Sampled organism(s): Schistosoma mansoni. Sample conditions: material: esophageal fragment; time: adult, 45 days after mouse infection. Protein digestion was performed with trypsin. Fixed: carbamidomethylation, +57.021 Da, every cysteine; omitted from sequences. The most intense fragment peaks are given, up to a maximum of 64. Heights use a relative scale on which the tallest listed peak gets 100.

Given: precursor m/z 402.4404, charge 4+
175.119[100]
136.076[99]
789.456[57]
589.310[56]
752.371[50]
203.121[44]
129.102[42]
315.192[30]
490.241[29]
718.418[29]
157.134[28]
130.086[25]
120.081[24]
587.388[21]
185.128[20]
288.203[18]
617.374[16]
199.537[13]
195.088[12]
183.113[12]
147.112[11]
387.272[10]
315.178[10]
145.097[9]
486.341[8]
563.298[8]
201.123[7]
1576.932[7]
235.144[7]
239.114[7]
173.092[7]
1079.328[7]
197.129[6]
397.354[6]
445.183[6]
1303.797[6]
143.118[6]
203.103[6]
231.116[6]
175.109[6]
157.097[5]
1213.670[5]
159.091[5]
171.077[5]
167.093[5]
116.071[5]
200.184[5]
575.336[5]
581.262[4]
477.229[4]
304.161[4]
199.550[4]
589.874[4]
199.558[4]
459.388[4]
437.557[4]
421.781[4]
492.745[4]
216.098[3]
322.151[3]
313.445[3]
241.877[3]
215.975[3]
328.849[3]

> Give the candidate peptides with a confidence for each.
ATTHGSYHYVWER (99%)

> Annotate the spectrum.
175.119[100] y1
136.076[99] Y immonium
789.456[57] none
589.310[56] y4
752.371[50] y5
203.121[44] none
129.102[42] none
315.192[30] none
490.241[29] y3
718.418[29] none
157.134[28] none
130.086[25] none
120.081[24] none
587.388[21] none
185.128[20] none
288.203[18] none
617.374[16] none
199.537[13] none
195.088[12] none
183.113[12] none
147.112[11] none
387.272[10] none
315.178[10] none
145.097[9] a2
486.341[8] none
563.298[8] none
201.123[7] none
1576.932[7] none
235.144[7] none
239.114[7] none
173.092[7] b2
1079.328[7] none
197.129[6] none
397.354[6] none
445.183[6] internal HGSY
1303.797[6] none
143.118[6] none
203.103[6] none
231.116[6] none
175.109[6] none
157.097[5] none
1213.670[5] none
159.091[5] W immonium
171.077[5] none
167.093[5] none
116.071[5] none
200.184[5] none
575.336[5] none
581.262[4] none
477.229[4] none
304.161[4] y2
199.550[4] none
589.874[4] none
199.558[4] none
459.388[4] none
437.557[4] none
421.781[4] none
492.745[4] none
216.098[3] none
322.151[3] none
313.445[3] none
241.877[3] none
215.975[3] none
328.849[3] none

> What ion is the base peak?
Identity of m/z 175.119: y1 - the last residue (R), charge 1+.

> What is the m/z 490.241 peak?
Peak m/z 490.241 -> y3: the last 3 residues (WER), charge 1+.